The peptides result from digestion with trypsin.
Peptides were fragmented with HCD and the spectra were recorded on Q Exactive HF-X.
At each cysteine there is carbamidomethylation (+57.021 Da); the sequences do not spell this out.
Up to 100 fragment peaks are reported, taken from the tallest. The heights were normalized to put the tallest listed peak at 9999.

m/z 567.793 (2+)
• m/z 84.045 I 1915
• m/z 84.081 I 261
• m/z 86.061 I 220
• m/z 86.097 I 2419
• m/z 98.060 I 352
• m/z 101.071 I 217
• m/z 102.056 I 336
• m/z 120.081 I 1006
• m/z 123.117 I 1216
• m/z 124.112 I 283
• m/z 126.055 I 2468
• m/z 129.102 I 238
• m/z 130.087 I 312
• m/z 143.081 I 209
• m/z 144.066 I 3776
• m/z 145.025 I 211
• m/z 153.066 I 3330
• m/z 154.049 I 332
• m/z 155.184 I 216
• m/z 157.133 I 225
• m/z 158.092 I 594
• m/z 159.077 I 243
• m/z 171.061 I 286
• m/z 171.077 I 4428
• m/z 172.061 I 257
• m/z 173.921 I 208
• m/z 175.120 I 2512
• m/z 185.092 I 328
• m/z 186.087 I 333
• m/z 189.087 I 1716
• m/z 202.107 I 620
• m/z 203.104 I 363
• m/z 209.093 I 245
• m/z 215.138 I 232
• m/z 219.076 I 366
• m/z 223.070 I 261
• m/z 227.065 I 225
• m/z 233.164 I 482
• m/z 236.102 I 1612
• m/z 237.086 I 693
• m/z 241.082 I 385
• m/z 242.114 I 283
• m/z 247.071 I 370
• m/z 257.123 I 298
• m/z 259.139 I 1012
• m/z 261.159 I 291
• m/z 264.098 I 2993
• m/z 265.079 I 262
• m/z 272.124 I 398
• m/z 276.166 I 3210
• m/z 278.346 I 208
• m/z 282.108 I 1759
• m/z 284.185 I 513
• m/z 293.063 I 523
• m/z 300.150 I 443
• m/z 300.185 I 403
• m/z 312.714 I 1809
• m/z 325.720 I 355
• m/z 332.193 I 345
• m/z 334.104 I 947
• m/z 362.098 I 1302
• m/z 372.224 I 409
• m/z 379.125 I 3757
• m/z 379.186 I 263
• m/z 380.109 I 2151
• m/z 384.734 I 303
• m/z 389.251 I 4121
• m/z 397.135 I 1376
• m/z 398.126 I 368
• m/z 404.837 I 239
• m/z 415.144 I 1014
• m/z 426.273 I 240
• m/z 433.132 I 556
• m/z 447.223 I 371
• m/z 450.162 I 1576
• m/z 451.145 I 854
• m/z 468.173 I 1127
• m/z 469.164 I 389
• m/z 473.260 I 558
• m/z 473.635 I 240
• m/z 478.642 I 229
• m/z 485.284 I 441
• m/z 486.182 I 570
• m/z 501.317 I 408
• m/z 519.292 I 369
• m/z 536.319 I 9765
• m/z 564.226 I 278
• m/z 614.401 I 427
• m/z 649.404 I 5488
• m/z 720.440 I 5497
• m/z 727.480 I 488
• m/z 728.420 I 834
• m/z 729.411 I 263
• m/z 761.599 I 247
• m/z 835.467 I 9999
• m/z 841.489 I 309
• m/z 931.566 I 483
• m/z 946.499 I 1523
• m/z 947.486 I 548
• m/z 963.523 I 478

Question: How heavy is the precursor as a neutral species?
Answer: By the relation M = (m/z − 1.00728) × 2, M is 1133.571 Da.

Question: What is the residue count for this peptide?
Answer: 9 amino acid residues.

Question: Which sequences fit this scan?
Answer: [Acetyl]-EQDALFITR
Reliability: high

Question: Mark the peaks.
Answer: immonium E-H2O at 84.045, immonium L/I at 86.097, immonium Q at 101.071, immonium E at 102.056, immonium F at 120.081, a1 at 144.066, y1-NH3 at 158.092, b1 at 172.061, y1 at 175.120, int IT at 215.138, int LF-CO at 233.164, y2-NH3 at 259.139, int LF at 261.159, a2 at 272.124, y2 at 276.166, b2-H2O at 282.108, y3-NH3 at 372.224, y3 at 389.251, b3-H2O at 397.135, b3 at 415.144, int DALF at 447.223, b4-H2O at 468.173, y8-H2O++ at 473.260, b4 at 486.182, y4-NH3 at 519.292, y4 at 536.319, y5 at 649.404, y6 at 720.440, y7 at 835.467, y8-NH3 at 946.499, y8 at 963.523

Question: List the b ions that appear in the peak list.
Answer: b1, b3 and b4.